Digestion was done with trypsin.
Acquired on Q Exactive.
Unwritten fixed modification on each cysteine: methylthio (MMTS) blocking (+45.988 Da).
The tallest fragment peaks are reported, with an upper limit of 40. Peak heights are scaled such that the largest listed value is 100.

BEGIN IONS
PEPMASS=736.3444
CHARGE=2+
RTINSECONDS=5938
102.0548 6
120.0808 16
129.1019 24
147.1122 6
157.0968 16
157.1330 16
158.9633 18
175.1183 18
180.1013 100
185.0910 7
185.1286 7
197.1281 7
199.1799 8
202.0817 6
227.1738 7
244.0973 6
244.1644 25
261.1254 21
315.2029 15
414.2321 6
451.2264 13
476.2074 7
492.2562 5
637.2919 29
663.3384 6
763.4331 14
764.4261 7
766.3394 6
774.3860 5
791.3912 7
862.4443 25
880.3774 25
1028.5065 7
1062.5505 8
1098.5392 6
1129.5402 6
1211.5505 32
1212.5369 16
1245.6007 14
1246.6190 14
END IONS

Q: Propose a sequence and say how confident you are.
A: LM[Oxidation]CSLAQQGYAPK, 0.99

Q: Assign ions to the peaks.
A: 147.1122 y1, 244.1644 y2, 315.2029 y3, 663.3384 y6, 791.3912 y7, 862.4443 y8, 1062.5505 y10, 1211.5505 y11, 261.1254 b2, 129.1019 y1-H2O, 774.3860 y7-NH3, 197.1281 b2-CH4SO

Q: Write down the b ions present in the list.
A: b2.

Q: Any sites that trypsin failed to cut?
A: Zero.